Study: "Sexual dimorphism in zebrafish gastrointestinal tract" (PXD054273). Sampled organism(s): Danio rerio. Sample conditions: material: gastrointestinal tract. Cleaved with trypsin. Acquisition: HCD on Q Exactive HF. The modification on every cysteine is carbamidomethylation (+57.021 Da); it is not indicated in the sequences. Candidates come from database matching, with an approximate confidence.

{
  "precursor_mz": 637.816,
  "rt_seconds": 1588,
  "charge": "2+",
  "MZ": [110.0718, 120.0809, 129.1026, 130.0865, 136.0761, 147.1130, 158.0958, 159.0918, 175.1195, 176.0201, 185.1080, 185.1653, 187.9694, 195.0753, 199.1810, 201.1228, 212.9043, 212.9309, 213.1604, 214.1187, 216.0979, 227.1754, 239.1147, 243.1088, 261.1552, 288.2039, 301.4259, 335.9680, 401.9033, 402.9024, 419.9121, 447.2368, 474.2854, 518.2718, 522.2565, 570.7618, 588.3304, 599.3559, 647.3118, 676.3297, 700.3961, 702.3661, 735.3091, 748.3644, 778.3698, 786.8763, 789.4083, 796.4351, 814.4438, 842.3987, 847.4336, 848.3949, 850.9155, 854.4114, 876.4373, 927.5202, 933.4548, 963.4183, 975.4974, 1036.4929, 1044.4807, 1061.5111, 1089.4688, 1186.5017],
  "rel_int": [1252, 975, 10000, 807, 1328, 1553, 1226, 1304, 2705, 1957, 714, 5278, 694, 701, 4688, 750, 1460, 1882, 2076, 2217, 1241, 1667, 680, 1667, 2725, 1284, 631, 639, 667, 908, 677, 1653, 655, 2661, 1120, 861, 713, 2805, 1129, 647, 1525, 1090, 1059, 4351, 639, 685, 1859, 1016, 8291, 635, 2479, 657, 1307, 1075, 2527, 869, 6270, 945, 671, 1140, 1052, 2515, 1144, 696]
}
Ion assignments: 175.1195 -> y1 +R, 288.2039 -> y2 +L, 474.2854 -> y3 +W, 588.3304 -> y4 +N, 702.3661 -> y5 +N, 789.4083 -> y6 +S, 876.4373 -> y7 +S, 933.4548 -> y8 +G, 1061.5111 -> y9 +Q, 214.1187 -> b2 +VN, 1044.4807 -> y9-NH3, 522.2565 -> y9-H2O^2, 159.0918 -> imm W
Peptide: VNQGSSNNWLR (confident)
Modifications: none; Molecular formula: C53H83N19O18; Calculated mass: 1273.6163 Da; Cleavages seen: 9 of 10; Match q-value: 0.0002; From protein: Cartilage acidic protein 1a isoform X1 (crtac1a, A0A8M9Q5Y3); Position in protein: 422-432; Neutral mass: 1273.617 Da